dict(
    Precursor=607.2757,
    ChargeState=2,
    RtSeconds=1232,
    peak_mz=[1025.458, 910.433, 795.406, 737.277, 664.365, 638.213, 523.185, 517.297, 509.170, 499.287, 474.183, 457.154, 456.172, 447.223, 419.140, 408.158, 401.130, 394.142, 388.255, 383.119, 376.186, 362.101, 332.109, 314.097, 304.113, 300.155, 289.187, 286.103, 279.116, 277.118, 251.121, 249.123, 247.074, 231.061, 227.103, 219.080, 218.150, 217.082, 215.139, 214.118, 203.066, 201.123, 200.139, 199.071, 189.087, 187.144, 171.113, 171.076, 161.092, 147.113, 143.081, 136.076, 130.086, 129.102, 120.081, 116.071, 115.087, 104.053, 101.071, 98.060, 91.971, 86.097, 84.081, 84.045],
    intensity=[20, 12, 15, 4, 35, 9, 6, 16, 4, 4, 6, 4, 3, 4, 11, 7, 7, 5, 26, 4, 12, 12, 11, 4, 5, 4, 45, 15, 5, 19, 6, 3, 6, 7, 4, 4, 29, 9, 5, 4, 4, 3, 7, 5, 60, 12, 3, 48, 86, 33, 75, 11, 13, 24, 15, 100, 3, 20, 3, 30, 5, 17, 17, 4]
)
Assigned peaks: 147.113: y1; 218.150: y2; 289.187: y3; 388.255: y4; 517.297: y5; 664.365: y6; 795.406: y7; 910.433: y8; 1025.458: y9; 189.087: b2; 304.113: b3; 419.140: b4; 129.102: y1-H2O; 130.086: y1-NH3; 200.139: y2-H2O; 201.123: y2-NH3; 499.287: y5-H2O; 171.076: b2-H2O; 286.103: b3-H2O; 401.130: b4-H2O; 161.092: a2; 115.087: int. AA-CO; 143.081: int. AA; 171.113: int. VA; 199.071: int. TD-H2O; 203.066: int. DD-CO; 217.082: int. TD; 219.080: int. DM-CO; 231.061: int. DD; 247.074: int. DM; 249.123: int. FE-CO; 251.121: int. MF-CO; 277.118: int. FE; 279.116: int. MF; 300.155: int. EVA; 314.097: int. TDD-H2O; 332.109: int. TDD; 362.101: int. DDM; 376.186: int. FEV; 394.142: int. DMF; 408.158: int. MFE; 447.223: int. FEVA; 509.170: int. DDMF; 523.185: int. DMFE; 84.045: immonium E-H2O; 84.081: immonium K-NH3; 104.053: immonium M; 120.081: immonium F
Hits:
#1 STDDMFEVAAK | confident, 99%
Mods: none
Molecular formula: C51H80N12O20S
Theoretical neutral mass: 1212.5333 Da
Backbone bonds with an ion: 9 of 10
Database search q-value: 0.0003

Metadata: Digestion of the proteins employed trypsin. Acquisition: HCD on Q Exactive.